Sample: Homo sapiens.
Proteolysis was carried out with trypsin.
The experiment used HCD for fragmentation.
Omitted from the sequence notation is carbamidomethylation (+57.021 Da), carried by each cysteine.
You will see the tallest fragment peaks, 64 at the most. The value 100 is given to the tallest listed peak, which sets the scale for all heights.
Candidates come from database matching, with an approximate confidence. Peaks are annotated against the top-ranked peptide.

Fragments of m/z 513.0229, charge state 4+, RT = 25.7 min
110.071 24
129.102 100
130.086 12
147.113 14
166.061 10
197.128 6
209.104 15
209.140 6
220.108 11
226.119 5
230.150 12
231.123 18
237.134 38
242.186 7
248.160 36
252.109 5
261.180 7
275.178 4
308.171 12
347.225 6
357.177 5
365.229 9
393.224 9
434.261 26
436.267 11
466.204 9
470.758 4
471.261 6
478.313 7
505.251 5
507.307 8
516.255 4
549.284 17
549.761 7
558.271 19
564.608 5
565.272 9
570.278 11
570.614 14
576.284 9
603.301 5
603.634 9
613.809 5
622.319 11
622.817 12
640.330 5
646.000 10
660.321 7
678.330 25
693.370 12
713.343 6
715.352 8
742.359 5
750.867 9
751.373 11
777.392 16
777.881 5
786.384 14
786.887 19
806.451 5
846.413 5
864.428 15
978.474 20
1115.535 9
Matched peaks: [(110.071, "Imm-H"), (129.102, "y1-18"), (130.086, "y1-17"), (147.113, "y1"), (209.104, "int. HA"), (209.140, "int. VH-28"), (230.150, "y2-18"), (237.134, "int. VH"), (242.186, "b2"), (248.160, "y2"), (252.109, "int. HN"), (275.178, "b5(2+)"), (308.171, "int. VHA"), (347.225, "y3"), (365.229, "int. KVH"), (434.261, "y4"), (436.267, "int. KVHA"), (478.313, "b4"), (549.284, "y5"), (549.761, "y10-17(2+)"), (558.271, "y10(2+)"), (570.278, "y16(3+)"), (570.614, "y16(3+) isotope"), (603.301, "y17(3+)"), (603.634, "y17(3+) isotope"), (613.809, "y11-17(2+)"), (622.319, "y11(2+)"), (622.817, "y11(2+) isotope"), (646.000, "y18(3+)"), (660.321, "y6-18"), (678.330, "y6"), (715.352, "y13(2+)"), (742.359, "y14-17(2+)"), (750.867, "y14(2+)"), (751.373, "y14(2+) isotope"), (777.392, "y7"), (777.881, "y15-17(2+)"), (786.384, "y15(2+)"), (786.887, "y15(2+) isotope"), (806.451, "b8"), (846.413, "y8-18"), (864.428, "y8"), (978.474, "y9"), (1115.535, "y10")]
What it could be:
1. IKVHAAADKHNSVEDSVTK, probability 0.99
Molecular formula: C87H145N27O30
Monoisotopic mass: 2048.0651 Da
Mass error: -1.3 ppm
Share of listed intensity explained: 81%
Protein: Cyclin-T1 (CCNT1, O60563)
Precursor neutral mass: 2048.062 Da
Order taken from the database: A7-D8